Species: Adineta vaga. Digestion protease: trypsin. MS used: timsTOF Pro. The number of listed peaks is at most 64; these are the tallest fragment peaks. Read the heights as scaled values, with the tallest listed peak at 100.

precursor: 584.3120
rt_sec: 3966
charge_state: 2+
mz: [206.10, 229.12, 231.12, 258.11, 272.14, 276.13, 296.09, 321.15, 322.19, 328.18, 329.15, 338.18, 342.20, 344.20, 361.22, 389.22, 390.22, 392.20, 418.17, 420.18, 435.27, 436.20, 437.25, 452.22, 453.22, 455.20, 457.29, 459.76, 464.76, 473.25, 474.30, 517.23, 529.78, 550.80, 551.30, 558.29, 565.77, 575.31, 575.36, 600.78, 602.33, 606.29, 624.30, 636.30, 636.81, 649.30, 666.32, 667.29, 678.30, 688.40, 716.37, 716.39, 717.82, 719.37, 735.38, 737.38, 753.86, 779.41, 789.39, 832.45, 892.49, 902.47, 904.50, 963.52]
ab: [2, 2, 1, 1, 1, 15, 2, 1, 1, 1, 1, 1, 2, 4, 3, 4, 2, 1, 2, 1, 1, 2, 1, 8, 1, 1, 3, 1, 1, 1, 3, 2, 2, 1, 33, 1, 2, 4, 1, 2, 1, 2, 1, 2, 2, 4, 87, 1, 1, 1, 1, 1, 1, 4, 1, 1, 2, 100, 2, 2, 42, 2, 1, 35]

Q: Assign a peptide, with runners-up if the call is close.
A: GFALLDVNYR, probability 99%

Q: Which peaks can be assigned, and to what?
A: 338.18 y2, 452.22 y3, 551.30 y4, 666.32 y5, 779.41 y6, 892.49 y7, 963.52 y8, 276.13 b3, 389.22 b4, 716.39 b7, 321.15 y2-NH3, 649.30 y5-NH3, 361.22 a4, 688.40 a7, 575.31 parent-H2O 2+, 229.12 int(LD), 329.15 int(DVN), 342.20 int(LLD)

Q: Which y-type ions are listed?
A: y2, y3, y4, y5, y6, y7 and y8.